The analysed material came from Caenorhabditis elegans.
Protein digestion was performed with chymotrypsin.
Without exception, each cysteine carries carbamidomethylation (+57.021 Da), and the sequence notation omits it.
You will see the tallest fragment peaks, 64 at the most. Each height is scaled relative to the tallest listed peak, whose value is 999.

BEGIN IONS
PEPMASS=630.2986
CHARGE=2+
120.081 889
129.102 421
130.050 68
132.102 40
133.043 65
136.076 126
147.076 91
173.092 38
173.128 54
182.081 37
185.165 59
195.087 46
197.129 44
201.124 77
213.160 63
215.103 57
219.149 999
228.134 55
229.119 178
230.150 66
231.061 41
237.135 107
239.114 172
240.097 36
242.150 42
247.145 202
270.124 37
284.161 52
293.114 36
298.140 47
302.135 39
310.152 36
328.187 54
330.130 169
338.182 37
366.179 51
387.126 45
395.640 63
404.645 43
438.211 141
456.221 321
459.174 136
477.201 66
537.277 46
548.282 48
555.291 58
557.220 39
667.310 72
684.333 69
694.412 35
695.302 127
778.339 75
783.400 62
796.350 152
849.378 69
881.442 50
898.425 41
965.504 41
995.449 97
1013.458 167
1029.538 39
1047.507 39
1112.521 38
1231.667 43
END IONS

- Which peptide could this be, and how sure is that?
  FVDDVEVHTAQ
How sure: secure, 99%

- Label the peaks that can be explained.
  147.076	y1
456.221	y4
555.291	y5
684.333	y6
783.400	y7
898.425	y8
1013.458	y9
1112.521	y10
247.145	b2
477.201	b4
130.050	y1-NH3
302.135	y3-NH3
438.211	y4-H2O
537.277	y5-H2O
667.310	y6-NH3
995.449	y9-H2O
219.149	a2
173.092	int. TA
201.124	int. VE-CO
215.103	int. VD
229.119	int. VE
231.061	int. DD
237.135	int. VH
239.114	int. HT
310.152	int. HTA
328.187	int. VEV
330.130	int. VDD
338.182	int. VHT
366.179	int. EVH
459.174	int. DDVE
120.081	immonium F

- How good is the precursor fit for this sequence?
  The error is -0.3 ppm relative to the theoretical m/z of 630.2988.

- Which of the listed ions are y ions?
  y1, y4, y5, y6, y7, y8, y9 and y10.